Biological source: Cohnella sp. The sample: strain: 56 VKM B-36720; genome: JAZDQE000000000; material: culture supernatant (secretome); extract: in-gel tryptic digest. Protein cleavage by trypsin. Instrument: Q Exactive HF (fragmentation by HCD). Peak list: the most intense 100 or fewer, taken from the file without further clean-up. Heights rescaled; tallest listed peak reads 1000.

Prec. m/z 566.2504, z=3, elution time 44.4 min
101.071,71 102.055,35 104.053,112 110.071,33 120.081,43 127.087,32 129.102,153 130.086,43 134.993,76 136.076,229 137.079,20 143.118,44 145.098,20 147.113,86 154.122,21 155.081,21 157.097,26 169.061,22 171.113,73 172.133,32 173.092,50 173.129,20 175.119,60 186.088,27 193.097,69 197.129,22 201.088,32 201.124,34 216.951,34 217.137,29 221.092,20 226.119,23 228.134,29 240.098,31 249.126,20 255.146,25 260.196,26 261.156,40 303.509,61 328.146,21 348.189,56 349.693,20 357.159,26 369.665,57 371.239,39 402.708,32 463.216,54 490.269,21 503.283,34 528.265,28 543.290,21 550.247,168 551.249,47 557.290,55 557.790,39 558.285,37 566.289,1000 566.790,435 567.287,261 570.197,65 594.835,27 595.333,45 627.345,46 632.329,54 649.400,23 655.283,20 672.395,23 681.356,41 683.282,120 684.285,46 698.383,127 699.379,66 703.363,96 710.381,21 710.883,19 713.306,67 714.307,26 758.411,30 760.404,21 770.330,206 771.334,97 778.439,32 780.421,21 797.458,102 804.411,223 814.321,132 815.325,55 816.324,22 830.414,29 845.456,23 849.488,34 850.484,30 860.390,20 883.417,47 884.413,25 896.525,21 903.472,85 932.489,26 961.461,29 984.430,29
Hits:
1) GDMHEIMLGYSDSNK: 0.99
Mods: none
Monoisotopic mass: 1695.7233 Da
Error: +3.6 ppm
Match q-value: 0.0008
Protein: Phosphoenolpyruvate carboxylase (ppc, A0ABT6TCB8)
Protein positions: 572-586
Order not fixed by the main ion series: G1-E5
What each peak is:
  102.055 immonium E
  104.053 immonium M
  110.071 immonium H
  129.102 y1-H2O
  130.086 y1-NH3
  136.076 immonium Y
  137.079 immonium Y isotope
  147.113 y1
  261.156 y2
  348.189 y3
  357.159 y6++
  463.216 y4
  550.247 y5
  551.249 y5 isotope
  570.197 b5
  655.283 a6
  683.282 b6
  684.285 b6 isotope
  713.306 y6
  714.307 y6 isotope
  770.330 y7
  771.334 y7 isotope
  814.321 b7
  815.325 b7 isotope
  816.324 b7 2nd isotope
  883.417 y8
  884.413 y8 isotope
  984.430 b9